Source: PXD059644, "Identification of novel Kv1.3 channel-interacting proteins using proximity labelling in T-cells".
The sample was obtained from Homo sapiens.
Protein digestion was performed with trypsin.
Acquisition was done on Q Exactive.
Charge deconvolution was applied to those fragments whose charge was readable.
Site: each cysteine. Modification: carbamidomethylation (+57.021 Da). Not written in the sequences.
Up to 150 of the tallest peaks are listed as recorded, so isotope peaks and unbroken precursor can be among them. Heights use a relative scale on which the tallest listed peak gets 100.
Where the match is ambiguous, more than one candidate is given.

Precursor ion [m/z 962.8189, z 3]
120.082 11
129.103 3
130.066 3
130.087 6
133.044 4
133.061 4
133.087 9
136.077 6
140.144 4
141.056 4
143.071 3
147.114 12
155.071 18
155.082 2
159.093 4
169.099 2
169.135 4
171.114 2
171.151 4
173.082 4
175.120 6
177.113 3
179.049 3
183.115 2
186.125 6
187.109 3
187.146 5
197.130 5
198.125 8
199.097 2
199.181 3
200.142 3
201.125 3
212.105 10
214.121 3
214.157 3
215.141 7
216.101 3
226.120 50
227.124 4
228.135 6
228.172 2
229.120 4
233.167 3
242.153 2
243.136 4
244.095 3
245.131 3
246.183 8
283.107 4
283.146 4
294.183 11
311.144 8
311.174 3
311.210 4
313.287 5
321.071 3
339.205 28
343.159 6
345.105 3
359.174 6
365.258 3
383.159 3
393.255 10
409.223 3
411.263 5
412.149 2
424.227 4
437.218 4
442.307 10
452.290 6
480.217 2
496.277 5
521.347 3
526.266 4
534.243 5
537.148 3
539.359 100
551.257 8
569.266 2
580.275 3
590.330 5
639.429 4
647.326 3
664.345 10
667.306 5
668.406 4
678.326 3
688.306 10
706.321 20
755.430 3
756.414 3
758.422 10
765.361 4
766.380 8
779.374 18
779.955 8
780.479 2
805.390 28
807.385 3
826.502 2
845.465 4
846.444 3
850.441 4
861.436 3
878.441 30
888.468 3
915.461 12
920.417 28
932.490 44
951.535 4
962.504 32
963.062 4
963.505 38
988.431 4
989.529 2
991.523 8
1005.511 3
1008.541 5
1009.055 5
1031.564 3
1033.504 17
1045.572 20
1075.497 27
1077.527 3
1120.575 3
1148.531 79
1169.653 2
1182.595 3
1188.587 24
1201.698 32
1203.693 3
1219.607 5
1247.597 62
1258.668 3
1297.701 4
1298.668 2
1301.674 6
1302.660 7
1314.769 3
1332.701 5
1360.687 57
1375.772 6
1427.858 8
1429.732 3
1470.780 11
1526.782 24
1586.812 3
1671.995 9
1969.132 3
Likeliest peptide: VN(-nh3)GEVSHVDIDVLPQIICCSEPPVVK (65%)
Assignments: y5 (539.36) | b11 (1148.53) | b12 (1247.60) | b13 (1360.69) | a3 (226.12) | b9 (920.42) | internal LPQ (339.21) | b8 (805.39) | y9 (1075.50) | y13 (1526.78) | y10 (1188.59) | b7 (706.32) | b10 (1033.50) | y8 (915.46) | y1 (147.11) | internal PPV (294.18) | internal PPVV (393.26) | b7-H2O (688.31) | y4 (442.31) | y2 (246.18) | y11 (1301.67) | y1-NH3 (130.09) | internal LPQI (452.29) | internal PV (197.13) | a12 (1219.61) | imm. C(cam) (133.04) | internal PV-CO (169.14) | internal EV (229.12) | a3 iso1 (227.12) | y6 (668.41) | y12 (1429.73) | y7 (755.43) | a7 (678.33) | internal EV-CO (201.13) | a10 (1005.51) | b4 (383.16) | internal CCSE (537.15) | y1-H2O (129.10) | internal CC (321.07) | internal QI-CO (214.16) | internal VS (187.11) | y2-H2O (228.17) | a2 (169.10) | b6 (569.27) | internal QI (242.15)